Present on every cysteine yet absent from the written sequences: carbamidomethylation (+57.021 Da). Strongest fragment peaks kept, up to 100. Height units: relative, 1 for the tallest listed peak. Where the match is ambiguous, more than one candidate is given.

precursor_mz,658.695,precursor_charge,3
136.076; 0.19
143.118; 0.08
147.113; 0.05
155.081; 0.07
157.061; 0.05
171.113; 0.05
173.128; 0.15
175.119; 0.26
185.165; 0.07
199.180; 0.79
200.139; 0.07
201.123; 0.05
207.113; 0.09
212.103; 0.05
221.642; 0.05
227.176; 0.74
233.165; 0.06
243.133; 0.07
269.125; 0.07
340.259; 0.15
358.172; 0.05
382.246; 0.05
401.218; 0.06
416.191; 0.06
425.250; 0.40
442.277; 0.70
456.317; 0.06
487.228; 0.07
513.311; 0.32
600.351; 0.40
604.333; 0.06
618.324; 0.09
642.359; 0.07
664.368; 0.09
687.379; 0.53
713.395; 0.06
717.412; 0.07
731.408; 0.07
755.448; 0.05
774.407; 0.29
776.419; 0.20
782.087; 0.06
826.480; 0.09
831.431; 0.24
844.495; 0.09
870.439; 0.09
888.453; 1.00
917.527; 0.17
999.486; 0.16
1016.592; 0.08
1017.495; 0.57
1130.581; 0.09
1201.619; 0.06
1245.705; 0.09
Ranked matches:
1. LILFGGATAIEGGSSSAPGIR, 99%
Mods: none
Formula: C87H144N24O28
Monoisotopic mass: 1973.0582 Da
Intensity explained: 76%
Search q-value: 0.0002
Annotation:
143.118 → int. GI-CO
155.081 → int. PG
171.113 → int. GI
175.119 → y1
199.180 → a2
221.642 → y4(2+)
227.176 → b2
243.133 → int. IE
340.259 → b3
425.250 → y4-NH3
442.277 → y4
513.311 → y5
600.351 → y6
687.379 → y7
755.448 → b8-H2O
774.407 → y8
826.480 → b9-H2O
831.431 → y9
844.495 → b9
870.439 → y10-H2O
888.453 → y10
999.486 → y11-H2O
1017.495 → y11
1130.581 → y12
1201.619 → y13
Another precursor seems to contribute: FSSEIGRPENTGLSAAVSLLEEAKK (4+), giving y1 147.113, y5 604.333, y6 717.412, y8 917.527, y9 1016.592, y12 1245.705

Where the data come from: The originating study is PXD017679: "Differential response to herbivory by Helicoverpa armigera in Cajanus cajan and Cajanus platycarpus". In terms of species, the sample is from Cajanus cajan. The sample: material: leaf. The digesting enzyme was trypsin. Mass spectrometer used: Q Exactive HF.